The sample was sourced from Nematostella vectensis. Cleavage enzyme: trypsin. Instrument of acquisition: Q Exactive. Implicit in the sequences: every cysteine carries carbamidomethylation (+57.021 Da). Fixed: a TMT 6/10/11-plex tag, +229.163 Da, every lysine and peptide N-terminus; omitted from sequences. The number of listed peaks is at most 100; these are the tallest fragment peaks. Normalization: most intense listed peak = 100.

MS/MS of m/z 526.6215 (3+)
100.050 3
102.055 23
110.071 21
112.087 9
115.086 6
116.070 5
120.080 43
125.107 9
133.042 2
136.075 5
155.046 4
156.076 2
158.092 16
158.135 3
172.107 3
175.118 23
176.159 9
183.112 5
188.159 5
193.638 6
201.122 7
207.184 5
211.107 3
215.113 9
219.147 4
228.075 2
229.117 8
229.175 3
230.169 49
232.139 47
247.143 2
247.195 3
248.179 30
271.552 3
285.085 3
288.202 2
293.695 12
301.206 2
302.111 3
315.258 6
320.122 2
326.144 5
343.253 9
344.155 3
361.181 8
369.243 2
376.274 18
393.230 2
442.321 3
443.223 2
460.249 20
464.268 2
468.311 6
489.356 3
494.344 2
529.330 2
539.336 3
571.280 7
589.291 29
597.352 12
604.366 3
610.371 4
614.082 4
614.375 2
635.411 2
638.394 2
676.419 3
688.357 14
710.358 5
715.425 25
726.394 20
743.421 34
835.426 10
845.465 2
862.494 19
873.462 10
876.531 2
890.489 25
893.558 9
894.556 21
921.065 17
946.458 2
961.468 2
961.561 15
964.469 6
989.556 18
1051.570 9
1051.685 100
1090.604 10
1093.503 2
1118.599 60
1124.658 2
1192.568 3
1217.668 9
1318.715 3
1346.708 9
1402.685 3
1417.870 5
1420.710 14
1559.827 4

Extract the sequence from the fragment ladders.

Charge 3+ and m/z 526.6215 put the neutral mass of the precursor at 1576.843 Da.

y ladder, read from the C-terminal end, beginning with water plus a proton (19.018):
y1 175.118: +156.100 = R
y2 232.139: +57.021 = G
y3 361.181: +129.042 = E
y4 460.249: +99.068 = V
y5 589.291: +129.042 = E
y6 688.357: +99.066 = V
y7 835.426: +147.069 = F
y8 964.469: +129.043 = E
y9 1093.503: +129.034 = E
y10 1192.568: +99.065 = V
From the last y ion up to MH+: 385.28 = R with the terminal +229.16

b series (read from the N-terminus; start 1.007, a proton):
b? 614.375: +613.368 = a gap, not read here
b? 743.421: +129.046 = E
b? 890.489: +147.068 = F
b? 989.556: +99.067 = V
b? 1118.599: +129.043 = E
b? 1217.668: +99.069 = V
b? 1346.708: +129.040 = E
MH+ less water exceeds the last b ion by 213.13, corresponding to maybe G + R; order not shown

So the match is RVEEFVEVEGR, and its mass works out to 1576.841 Da.

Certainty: secure
Marked peaks:
  102.055 immonium E
  112.087 immonium R-NH3
  120.080 immonium F
  158.092 y1-NH3
  175.118 y1
  193.638 b1(2+)
  201.122 internal VE-CO
  211.107 internal VE-H2O
  215.113 y2-NH3
  219.147 internal FV-CO
  229.117 internal VE
  230.169 whole tag
  232.139 y2
  247.143 internal FV
  344.155 y3-NH3
  361.181 y3
  443.223 y4-NH3
  460.249 y4
  468.311 b2-NH3
  571.280 y5-H2O
  589.291 y5
  597.352 b3-NH3
  614.375 b3
  688.357 y6
  715.425 a4
  726.394 b4-NH3
  743.421 b4
  835.426 y7
  862.494 a5
  873.462 b5-NH3
  890.489 b5
  946.458 y8-H2O
  961.561 a6
  964.469 y8
  989.556 b6
  1090.604 a7
  1093.503 y9
  1118.599 b7
  1192.568 y10
  1217.668 b8
  1318.715 a9
  1346.708 b9